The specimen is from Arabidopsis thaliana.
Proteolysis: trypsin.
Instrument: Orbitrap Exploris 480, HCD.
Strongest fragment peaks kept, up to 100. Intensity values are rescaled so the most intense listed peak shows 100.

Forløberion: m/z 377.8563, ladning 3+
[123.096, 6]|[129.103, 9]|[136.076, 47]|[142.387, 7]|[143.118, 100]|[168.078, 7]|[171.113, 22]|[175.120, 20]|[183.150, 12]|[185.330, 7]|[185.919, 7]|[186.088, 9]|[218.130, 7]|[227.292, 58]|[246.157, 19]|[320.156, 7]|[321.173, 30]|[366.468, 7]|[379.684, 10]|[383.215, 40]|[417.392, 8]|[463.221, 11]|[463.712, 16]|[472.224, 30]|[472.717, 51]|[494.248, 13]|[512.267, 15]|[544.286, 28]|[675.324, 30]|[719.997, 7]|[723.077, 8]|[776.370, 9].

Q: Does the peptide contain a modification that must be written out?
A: No.

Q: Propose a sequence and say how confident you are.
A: AVQGTYEHAR
Conf.: secure, 99%

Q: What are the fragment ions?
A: 136.08 = Imm-Y, 143.12 = a(2)+, 171.11 = b(2)+, 175.12 = y(1)+, 186.09 = int QG, 246.16 = y(2)+, 379.68 = y(6)-H2O++, 383.22 = y(3)+, 472.22 = y(8)-H2O++, 472.72 = y(8)-NH3++, 494.25 = y(4)-H2O+, 675.32 = y(5)+, 776.37 = y(6)+

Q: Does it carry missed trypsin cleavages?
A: Missed sites: 0.

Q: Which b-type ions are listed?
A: b2.